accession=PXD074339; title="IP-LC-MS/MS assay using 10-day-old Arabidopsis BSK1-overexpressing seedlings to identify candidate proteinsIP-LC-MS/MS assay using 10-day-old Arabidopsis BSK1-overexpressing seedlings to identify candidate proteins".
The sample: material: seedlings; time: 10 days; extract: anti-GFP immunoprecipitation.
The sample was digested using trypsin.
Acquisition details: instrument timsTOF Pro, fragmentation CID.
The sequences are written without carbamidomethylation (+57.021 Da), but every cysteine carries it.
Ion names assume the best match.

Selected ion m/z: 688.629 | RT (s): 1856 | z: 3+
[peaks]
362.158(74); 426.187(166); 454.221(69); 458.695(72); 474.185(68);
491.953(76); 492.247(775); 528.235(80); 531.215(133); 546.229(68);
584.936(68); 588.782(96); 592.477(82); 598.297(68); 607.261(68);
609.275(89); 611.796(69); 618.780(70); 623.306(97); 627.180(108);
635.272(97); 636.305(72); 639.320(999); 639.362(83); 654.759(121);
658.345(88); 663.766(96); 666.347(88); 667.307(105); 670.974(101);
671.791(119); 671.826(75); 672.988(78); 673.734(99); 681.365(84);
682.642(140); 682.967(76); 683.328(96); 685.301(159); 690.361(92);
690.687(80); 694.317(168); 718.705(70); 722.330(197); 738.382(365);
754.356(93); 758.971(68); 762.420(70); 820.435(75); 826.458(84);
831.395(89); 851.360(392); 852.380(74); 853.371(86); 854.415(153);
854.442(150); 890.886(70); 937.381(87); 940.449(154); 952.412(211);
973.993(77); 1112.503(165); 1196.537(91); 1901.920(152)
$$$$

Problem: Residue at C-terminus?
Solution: Arginine (R).

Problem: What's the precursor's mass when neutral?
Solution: 2062.865 Da, where the mass equals 3 times (m/z − 1.00728).

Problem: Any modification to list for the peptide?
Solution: No reportable modification.

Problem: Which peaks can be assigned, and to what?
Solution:
- 492.25: y4
- 639.32: y5
- 738.38: y6
- 940.45: y8
- 528.24: y9(2+)
- 1112.50: y10
- 671.79: y12(2+)
- 635.27: b5
- 722.33: b6
- 851.36: b7
- 426.19: b7(2+)
- 952.41: b8
- 663.77: b12(2+)
- 1196.54: y11-NH3
- 654.76: b12-H2O(2+)
- 682.64: precursor-H2O(3+)
- 682.97: precursor-NH3(3+)

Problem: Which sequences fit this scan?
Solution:
#1 RTDDFSETGDSDVFTSER [99%]

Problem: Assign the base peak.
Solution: The peak at m/z 639.320 belongs to y5, i.e. the last 5 residues (FTSER), charge 1+.